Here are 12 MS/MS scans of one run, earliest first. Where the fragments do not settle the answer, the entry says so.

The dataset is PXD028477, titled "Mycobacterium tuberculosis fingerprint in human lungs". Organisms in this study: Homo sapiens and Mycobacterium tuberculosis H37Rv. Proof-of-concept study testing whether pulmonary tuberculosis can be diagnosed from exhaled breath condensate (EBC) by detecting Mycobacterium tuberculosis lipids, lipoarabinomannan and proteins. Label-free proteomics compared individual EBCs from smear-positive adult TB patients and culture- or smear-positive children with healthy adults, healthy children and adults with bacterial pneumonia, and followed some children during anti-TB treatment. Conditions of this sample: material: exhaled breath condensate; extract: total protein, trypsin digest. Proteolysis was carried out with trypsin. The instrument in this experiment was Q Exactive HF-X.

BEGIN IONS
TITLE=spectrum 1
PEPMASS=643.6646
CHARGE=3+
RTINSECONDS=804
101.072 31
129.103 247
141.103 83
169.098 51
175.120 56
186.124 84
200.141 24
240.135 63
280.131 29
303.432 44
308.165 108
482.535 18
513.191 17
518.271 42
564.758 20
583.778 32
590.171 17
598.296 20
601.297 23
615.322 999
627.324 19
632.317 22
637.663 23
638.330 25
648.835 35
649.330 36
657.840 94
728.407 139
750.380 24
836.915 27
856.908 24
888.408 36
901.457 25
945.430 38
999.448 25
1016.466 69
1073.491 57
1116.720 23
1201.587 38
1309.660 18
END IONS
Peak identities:
101.07 Imm-Q
175.12 y1
200.14 b2
308.17 y6(2+)
518.27 y5
598.30 y6-17
601.30 b11(2+)
615.32 y6
637.66 prec-18(3+)
648.84 b12-18(2+)
649.33 b12-17(2+)
657.84 b12(2+)
728.41 y7
750.38 y14(2+)
856.91 y16-17(2+)
888.41 b9
999.45 b10-17
1016.47 b10
1201.59 b11
Peptide candidates:
- KATEGQGSEQK[Carbamidomethyl]IPGATNR, very weak
- K[Carbamidomethyl]ATEGQGSEQKIPGATNR, very weak
Observed mass: 1927.972 Da

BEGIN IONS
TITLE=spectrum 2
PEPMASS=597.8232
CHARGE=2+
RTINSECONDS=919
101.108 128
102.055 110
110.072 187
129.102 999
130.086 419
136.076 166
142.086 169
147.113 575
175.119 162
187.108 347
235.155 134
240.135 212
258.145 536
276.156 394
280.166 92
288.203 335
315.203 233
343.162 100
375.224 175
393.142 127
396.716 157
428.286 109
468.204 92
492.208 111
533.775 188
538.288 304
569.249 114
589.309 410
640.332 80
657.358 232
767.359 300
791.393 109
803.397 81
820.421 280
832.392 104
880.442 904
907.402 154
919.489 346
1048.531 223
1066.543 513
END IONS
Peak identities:
101.11 a1
102.06 Imm-E
129.10 y1-18
130.09 y1-17
136.08 Imm-Y
147.11 y1
258.15 y2-18
276.16 y2
315.20 b2
343.16 int(IND)
375.22 y3
393.14 int(NDY)
428.29 b3
492.21 int(NDYV)
533.78 y8(2+)
538.29 y4
589.31 prec-17(2+)
640.33 b5-17
657.36 b5
767.36 y6
803.40 b6-17
820.42 b6
880.44 y7
919.49 b7
1048.53 b8
1066.54 y8
Peptide candidates:
- KK[Carboxymethyl]INDYVEK, moderate
Observed mass: 1193.632 Da

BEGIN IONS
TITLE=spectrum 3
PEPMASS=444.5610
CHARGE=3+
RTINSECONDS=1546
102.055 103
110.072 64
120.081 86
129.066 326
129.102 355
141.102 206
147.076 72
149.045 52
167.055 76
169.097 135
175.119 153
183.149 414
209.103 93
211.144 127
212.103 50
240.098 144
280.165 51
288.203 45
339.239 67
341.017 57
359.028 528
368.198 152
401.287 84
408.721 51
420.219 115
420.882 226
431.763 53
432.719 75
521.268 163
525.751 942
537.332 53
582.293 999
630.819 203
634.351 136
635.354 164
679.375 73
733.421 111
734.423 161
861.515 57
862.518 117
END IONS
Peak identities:
102.06 Imm-E
120.08 Imm-F
129.07 int(GA)
141.10 a2
169.10 b2
175.12 y1
183.15 int(PL-28)
211.14 int(PL)
368.20 y6(2+)
420.88 y11(3+)
432.72 y7(2+)
525.75 y9(2+)
582.29 y10(2+)
630.82 y11(2+)
Peptide candidates:
- APLGEEFREGAR, very strong
Calculated monoisotopic mass: 1330.6630 Da | Precursor error: -1.3 ppm | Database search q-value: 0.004 | Protein match: Apolipoprotein A-I (APOA1, P15497) | Observed mass: 1330.661 Da | Termini: one end was not made by the enzyme | Residues the ladder does not order: G4-E5, F7-A11

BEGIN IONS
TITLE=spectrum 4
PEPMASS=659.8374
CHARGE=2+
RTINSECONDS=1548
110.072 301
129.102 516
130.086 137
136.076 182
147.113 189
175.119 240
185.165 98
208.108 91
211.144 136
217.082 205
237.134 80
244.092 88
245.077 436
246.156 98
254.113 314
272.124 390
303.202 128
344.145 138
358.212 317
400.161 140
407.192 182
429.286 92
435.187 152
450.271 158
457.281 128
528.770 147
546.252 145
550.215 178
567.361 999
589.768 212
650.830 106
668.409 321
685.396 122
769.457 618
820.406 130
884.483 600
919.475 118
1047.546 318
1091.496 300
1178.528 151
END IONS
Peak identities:
129.10 a1
136.08 Imm-Y
175.12 y1
217.08 int(DT)
254.11 b2-18
272.12 b2
407.19 a3
435.19 b3
550.22 b4
567.36 y5
650.83 prec-18(2+)
668.41 y6
769.46 y7
884.48 y8
1047.55 y9
Peptide candidates:
- K[Formyl]DYDTTPPVVR, moderate
- [Formyl]-KDYDTTPPVVR, very weak
Protein match: Complement C3 (C3, Q2UVX4) | Observed mass: 1317.660 Da

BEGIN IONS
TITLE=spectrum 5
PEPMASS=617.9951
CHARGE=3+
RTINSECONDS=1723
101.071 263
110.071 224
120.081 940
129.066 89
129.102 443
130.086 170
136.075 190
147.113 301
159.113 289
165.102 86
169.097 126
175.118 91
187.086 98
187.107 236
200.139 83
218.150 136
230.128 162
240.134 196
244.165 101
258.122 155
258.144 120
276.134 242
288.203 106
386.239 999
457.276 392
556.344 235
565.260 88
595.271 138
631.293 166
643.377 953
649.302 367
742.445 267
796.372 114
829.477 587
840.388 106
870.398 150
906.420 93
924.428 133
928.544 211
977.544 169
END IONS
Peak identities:
101.07 Imm-Q
120.08 Imm-F
129.10 y1-18
130.09 y1-17
147.11 y1
159.11 int(VS-28)
169.10 int(AP)
187.11 int(VS)
200.14 y2-18
218.15 y2
240.13 int(APA)
258.14 int(SVA)
276.13 int(QF)
386.24 y4
457.28 y5
556.34 y6
631.29 b4-18
643.38 y7
649.30 b4
742.45 y8
796.37 b5
829.48 y9
906.42 b6-18
924.43 b6
928.54 y10
Peptide candidates:
- K[Hex]TEQFQVSVSVAPAAK, moderate
Observed mass: 1850.963 Da

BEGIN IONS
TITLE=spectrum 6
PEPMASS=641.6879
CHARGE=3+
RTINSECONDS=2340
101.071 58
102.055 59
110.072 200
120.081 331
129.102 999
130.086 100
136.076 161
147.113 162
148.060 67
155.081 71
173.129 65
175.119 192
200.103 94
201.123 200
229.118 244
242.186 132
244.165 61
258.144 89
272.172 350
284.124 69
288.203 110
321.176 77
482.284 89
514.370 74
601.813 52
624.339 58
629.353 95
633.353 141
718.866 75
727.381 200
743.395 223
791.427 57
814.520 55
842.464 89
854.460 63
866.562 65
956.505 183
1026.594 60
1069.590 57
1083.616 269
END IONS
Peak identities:
102.06 Imm-E
110.07 Imm-H
120.08 Imm-F
155.08 int(PG)
175.12 y1
201.12 a2
229.12 b2
242.19 int(LK)
284.12 int(PGE)
288.20 y2
482.28 y3
629.35 y4
718.87 y12-17(2+)
727.38 y12(2+)
743.40 y5
791.43 y13(2+)
842.46 y6
854.46 b8
956.51 y7
1069.59 y8
Peptide candidates:
- VELKPGETLNVNFH[Carbamidomethyl]LR, strong
Calculated monoisotopic mass: 1922.0374 Da | Precursor error: +2.3 ppm | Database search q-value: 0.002 | Protein match: Complement C3 (C3, Q2UVX4) | Observed mass: 1922.042 Da | Residues the ladder does not order: V1-E2, P5-T8

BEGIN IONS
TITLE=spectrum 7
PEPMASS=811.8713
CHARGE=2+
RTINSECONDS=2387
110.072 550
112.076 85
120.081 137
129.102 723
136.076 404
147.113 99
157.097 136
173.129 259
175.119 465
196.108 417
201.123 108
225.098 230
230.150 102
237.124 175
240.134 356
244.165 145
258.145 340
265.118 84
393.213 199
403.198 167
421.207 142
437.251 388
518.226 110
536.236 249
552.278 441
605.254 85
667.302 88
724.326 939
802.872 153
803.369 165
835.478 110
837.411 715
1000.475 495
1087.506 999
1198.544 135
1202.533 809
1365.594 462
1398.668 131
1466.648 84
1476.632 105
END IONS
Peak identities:
129.10 a1
136.08 Imm-Y
157.10 b1
175.12 y1
230.15 a2
237.12 int(TY-28)
240.13 b2-18
258.15 b2
265.12 int(TY)
393.21 a3
403.20 b3-18
421.21 b3
437.25 y3
518.23 b4-18
536.24 b4
552.28 y4
605.25 b5-18
667.30 y5
724.33 y6
802.87 prec-18(2+)
803.37 prec-18(2+) 13C
837.41 y7
1000.48 y8
1087.51 y9
1202.53 y10
1365.59 y11
1466.65 y12
Peptide candidates:
- [Formyl]-KTYDSYLGDDYVR, strong
Calculated monoisotopic mass: 1621.7260 Da | Precursor error: +1.3 ppm | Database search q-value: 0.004 | Protein match: Serotransferrin (TF, Q29443) | Observed mass: 1621.728 Da | Residues the ladder does not order: Y11-V12

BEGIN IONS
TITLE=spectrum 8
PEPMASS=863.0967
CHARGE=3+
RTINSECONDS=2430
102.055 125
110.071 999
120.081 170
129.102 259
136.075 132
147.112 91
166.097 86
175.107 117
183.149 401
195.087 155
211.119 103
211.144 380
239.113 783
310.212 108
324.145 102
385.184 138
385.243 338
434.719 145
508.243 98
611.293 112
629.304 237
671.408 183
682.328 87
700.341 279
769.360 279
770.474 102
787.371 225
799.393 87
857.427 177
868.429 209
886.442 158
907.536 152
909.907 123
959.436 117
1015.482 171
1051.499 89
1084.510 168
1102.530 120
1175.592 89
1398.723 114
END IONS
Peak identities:
102.06 Imm-E
110.07 Imm-H
120.08 Imm-F
175.11 y2
183.15 int(PI-28)
211.12 a2
211.14 int(PI)
239.11 b2
310.21 int(PIV)
385.18 b8-18(2+)
385.24 y4
434.72 b9-18(2+)
508.24 b10(2+)
611.29 b6-18
629.30 b6
671.41 y7
682.33 b7-18
700.34 b7
769.36 b8-18
770.47 y8
787.37 b8
857.43 prec-17(3+)
868.43 b9-18
886.44 b9
907.54 y9
1015.48 b10
1051.50 b21(2+)
1084.51 b11-18
1398.72 y14
Peptide candidates:
- HTFSGVASVESSSGEAFHVGKTPIVG, very strong
Calculated monoisotopic mass: 2586.2714 Da | Precursor error: -1.2 ppm | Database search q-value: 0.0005 | Protein match: Alpha-2-HS-glycoprotein (AHSG, P12763) | Observed mass: 2586.268 Da | Termini: one end was not made by the enzyme | Residues the ladder does not order: H1-T2, F3-V6, S13-F17, G20-K21, P23-I24, V25-G26

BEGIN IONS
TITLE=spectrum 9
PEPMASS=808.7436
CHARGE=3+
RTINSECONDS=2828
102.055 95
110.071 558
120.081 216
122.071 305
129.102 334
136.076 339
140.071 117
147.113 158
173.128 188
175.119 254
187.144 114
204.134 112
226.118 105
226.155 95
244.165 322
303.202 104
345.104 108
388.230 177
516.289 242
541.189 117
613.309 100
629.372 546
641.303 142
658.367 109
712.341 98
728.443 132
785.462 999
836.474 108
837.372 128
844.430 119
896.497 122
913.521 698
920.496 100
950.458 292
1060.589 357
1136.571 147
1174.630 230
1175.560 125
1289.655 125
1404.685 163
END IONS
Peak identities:
102.06 Imm-E
110.07 Imm-H
129.10 y1-18
147.11 y1
837.37 b7
920.50 y8
950.46 b8
1136.57 y10
1175.56 b11
Peptide candidates:
- AVEH[Carbamidomethyl]LDDLPGALSELSDLHAHK, very weak
- AVE[Carbamidomethyl]HLDDLPGALSELSDLHAHK, very weak
Observed mass: 2423.209 Da

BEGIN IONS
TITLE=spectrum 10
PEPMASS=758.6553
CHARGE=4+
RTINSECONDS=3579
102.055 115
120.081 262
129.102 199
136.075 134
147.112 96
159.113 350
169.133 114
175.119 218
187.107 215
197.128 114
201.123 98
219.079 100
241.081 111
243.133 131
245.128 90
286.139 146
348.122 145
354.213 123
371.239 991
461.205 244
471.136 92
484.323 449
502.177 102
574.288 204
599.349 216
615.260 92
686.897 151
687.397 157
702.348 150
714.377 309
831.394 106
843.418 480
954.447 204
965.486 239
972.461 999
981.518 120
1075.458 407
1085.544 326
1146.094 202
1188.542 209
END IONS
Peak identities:
102.06 Imm-E
120.08 Imm-F
129.10 y1-18
147.11 y1
159.11 a2
187.11 b2
981.52 y17(2+)
1146.09 y20(2+)
Peptide candidates:
- SVLGDVGITEVFSDRADLSGITK[Carbamidomethyl]EQPLK, very weak
- SVLGDVGITEVFSDRADLSGITKE[Carbamidomethyl]QPLK, very weak
Observed mass: 3030.592 Da

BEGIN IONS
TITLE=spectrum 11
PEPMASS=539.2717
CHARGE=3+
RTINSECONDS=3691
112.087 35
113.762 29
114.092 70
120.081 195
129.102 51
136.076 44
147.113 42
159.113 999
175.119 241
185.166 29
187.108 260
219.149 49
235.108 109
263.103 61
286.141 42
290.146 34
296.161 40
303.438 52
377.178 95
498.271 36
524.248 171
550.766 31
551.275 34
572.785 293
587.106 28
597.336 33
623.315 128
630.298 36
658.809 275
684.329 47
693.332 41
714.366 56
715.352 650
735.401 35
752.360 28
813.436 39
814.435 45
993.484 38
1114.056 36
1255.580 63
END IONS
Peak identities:
112.09 Imm-R-17
120.08 Imm-F
159.11 a2
175.12 y1
187.11 b2
235.11 int(FS)
290.15 y2
377.18 y3
524.25 y4
623.32 y5
630.30 y11(2+)
658.81 y12(2+)
715.35 y13(2+)
752.36 y6
993.48 b10
Peptide candidates:
- SVLGDVGITEVFSDR plus a sodium ion in place of a proton (+21.982 Da), site not determined, strong
Protein match: Alpha-1-antiproteinase (SERPINA1, P34955) | Observed mass: 1614.793 Da

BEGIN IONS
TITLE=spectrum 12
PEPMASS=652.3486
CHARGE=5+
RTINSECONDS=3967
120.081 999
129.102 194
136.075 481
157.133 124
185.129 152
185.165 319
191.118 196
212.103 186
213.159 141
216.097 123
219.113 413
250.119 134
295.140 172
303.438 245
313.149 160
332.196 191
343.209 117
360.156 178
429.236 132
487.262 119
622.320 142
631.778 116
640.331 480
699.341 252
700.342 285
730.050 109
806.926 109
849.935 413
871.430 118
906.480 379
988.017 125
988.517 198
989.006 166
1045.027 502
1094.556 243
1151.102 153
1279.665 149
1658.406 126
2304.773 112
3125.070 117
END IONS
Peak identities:
120.08 Imm-F
129.10 y1-18
136.08 Imm-Y
157.13 int(AL-28)
185.13 int(AL)
185.17 a2
191.12 int(FA-28)
212.10 int(PN)
213.16 b2
216.10 int(NT)
219.11 int(FA)
295.14 int(PNT-18)
313.15 int(PNT)
332.20 int(FAL)
622.32 b6-18
640.33 b6
730.05 y17(3+)
849.94 y13(2+)
906.48 y14(2+)
988.02 y15(2+)
988.52 y15(2+) 13C
1045.03 y16(2+)
1094.56 y17(2+)
1151.10 y18(2+)
1279.67 y10
Peptide candidates:
- VLDPNTVFALVNYISFK[Carbamidomethyl]GKWEKPFEMK, very weak
Observed mass: 3256.707 Da